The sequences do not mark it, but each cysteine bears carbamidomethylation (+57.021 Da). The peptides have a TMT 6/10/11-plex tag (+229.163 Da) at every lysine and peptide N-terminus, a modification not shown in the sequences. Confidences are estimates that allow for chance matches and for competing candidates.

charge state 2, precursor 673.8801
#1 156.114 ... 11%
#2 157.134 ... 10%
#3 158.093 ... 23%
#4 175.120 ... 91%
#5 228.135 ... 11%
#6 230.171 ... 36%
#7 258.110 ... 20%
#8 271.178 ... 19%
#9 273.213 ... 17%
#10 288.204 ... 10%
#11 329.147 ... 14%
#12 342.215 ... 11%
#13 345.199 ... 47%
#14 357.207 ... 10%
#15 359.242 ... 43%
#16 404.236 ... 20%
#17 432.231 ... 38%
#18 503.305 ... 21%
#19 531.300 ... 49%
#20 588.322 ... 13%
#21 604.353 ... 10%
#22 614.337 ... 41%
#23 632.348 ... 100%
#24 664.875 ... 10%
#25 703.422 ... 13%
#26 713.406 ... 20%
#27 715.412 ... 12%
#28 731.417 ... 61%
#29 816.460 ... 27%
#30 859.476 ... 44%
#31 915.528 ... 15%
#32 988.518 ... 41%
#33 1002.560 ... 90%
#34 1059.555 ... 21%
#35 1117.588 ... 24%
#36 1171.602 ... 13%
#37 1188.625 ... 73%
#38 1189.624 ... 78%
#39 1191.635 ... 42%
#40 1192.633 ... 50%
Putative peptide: DSVTVQEALR [99%]
Modifications: only the fixed ones
Elemental formula: C54[13C]4H100N15[15N]O20
Backbone bonds with an ion: 9 of 9
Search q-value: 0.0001
From protein: Transcriptional regulatory protein (Dhaf_1239, B8G181)
Position in protein: 89-98
Organism: Desulfitobacterium hafniense
Observed mass: 1345.746 Da
Annotation: 632.35 b4, 175.12 y1, 1002.56 y9, 731.42 b5, 531.30 b3, 345.20 b1, 859.48 b6, 359.24 y3, 614.34 b4-H2O, 988.52 b7, 432.23 b2, 230.17 whole tag, 816.46 y7, 158.09 y1-NH3, 503.31 a3, 1059.56 b8, 404.24 a2, 713.41 b5-H2O, 258.11 int. QE, 271.18 y2-NH3, 915.53 y8, 329.15 int. QEA, 703.42 a5, 715.41 y6, 228.14 int. VQ, 342.22 y3-NH3, 664.88 prec-H2O++, 604.35 a4, 288.20 y2

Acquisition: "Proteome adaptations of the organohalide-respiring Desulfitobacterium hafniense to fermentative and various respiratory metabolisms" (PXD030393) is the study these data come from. This one is from Desulfitobacterium hafniense DCB-2. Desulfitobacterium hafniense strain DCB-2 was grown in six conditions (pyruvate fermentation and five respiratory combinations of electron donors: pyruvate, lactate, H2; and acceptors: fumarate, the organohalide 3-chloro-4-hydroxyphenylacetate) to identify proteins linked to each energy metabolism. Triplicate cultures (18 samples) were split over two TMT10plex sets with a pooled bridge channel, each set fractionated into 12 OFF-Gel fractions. The sample: strain: DCB-2; material: cells; extract: OFF-Gel peptide fraction; fraction: 01. Protease: trypsin. Peptides were fragmented with HCD and the spectra were recorded on Orbitrap Fusion Lumos.